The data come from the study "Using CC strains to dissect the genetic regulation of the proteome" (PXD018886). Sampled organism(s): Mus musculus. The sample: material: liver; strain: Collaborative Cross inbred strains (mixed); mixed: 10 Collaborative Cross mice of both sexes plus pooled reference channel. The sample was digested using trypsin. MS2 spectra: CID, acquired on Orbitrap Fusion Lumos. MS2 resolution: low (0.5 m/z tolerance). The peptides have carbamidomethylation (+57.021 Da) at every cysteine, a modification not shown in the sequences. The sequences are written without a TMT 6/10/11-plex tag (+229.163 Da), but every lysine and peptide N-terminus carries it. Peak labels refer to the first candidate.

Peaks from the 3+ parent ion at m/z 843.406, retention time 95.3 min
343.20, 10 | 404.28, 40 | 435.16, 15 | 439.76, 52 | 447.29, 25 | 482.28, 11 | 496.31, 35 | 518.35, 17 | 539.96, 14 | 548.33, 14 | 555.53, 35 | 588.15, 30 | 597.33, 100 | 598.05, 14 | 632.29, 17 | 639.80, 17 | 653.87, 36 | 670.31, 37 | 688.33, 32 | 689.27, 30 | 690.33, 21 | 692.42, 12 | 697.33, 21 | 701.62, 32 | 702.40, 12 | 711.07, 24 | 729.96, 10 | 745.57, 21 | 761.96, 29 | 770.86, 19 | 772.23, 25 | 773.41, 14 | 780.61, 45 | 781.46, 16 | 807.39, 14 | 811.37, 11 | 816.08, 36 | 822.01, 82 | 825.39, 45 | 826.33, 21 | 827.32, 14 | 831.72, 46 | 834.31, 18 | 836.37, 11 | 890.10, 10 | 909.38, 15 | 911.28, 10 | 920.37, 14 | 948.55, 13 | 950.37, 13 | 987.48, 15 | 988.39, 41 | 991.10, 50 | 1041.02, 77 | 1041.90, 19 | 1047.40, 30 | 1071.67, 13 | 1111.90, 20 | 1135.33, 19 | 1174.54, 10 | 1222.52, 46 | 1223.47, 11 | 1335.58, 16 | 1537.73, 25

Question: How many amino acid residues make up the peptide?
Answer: Residues: 19.

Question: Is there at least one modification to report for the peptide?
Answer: Yes, it bears oxidation on M12.

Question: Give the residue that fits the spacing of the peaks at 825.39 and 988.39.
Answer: Taking the difference yields 163.00, in agreement with tyrosine (Y), residue mass 163.06.

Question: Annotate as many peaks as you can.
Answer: y3 +EMR at 435.16, y4 +I at 548.33, y6 +NY at 825.39, y7 +Y at 988.39, y8 +M(ox) at 1135.33, y9 +S at 1222.52, y10 +L at 1335.58, y12 +SD at 1537.73, y16^2 at 987.48, b1 +I at 343.20, b3 +PD at 555.53, b4 +D at 670.31, b5 +H at 807.39, b5^2 at 404.28, b6^2 +A at 439.76, b7^2 +I at 496.31, b8^2 +S at 539.96, b9^2 +D at 597.33, b10^2 +L at 653.87, b12^2 +SM(ox) at 770.86, b14^2 +YN at 909.38, b15^2 +Y at 991.10, b16^2 +I at 1047.40, b17^2 +E at 1111.90, b11-H2O^2 at 688.33, b12-H2O^2 at 761.96, b11^2 or y17^3 at 697.33, y6 isotope at 826.33, y9 isotope at 1223.47

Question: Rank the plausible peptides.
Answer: IPDDHAISDLSM(ox)YNYIEMR
Estimated probability: 99%

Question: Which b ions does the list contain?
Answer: b1, b3, b4, b5, b6, b7, b8, b9, b10, b12, b14, b15, b16 and b17.

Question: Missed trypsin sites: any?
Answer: It has none.